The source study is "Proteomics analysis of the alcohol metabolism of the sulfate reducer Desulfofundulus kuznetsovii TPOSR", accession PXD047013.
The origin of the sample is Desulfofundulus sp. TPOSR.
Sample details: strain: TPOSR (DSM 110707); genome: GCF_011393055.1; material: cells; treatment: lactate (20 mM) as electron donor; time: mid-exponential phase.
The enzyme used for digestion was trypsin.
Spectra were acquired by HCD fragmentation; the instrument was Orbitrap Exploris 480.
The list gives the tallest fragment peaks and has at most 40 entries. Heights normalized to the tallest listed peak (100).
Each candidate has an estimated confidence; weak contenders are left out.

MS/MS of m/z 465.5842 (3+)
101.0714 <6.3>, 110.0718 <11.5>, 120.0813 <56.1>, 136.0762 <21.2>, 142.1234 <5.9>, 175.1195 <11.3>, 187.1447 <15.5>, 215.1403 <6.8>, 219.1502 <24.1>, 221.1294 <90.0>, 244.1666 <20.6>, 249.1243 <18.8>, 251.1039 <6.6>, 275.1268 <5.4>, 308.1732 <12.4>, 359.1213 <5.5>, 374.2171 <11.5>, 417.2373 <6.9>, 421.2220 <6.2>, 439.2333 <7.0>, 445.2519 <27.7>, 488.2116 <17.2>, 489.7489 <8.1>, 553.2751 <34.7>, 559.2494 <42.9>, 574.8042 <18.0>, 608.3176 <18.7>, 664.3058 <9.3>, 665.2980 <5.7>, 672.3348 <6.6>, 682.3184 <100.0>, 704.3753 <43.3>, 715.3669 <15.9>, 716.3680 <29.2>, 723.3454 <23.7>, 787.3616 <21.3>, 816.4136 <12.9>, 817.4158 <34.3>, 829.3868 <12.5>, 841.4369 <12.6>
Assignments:
| m/z | ion |
|---|---|
| 175.1195 | y1 |
| 704.3753 | y6 |
| 841.4369 | y7 |
| 421.2220 | y7²⁺ |
| 489.7489 | y8²⁺ |
| 574.8042 | y10²⁺ |
| 219.1502 | a2 |
| 308.1732 | internal AVH |
| 110.0718 | immonium H |
| 120.0813 | immonium F |
Sequence: FVAVHHPFTSPR
Match confidence: good, 90%
Error: +3.8 ppm | Bonds covered: 5 of 11 | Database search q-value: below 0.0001 | Source protein: Aspartate--tRNA(Asp/Asn) ligase (aspS, A0A1M6IE55) | Order taken from the database: F1-V2, A3-V4, P7-P11
Probably co-isolated: SREDAIDYAQAR [z=3] - y3 374.2171, y4 445.2519, b4 488.2116, b5 559.2494, y5 608.3176, b6 672.3348, y6 723.3454, b7 787.3616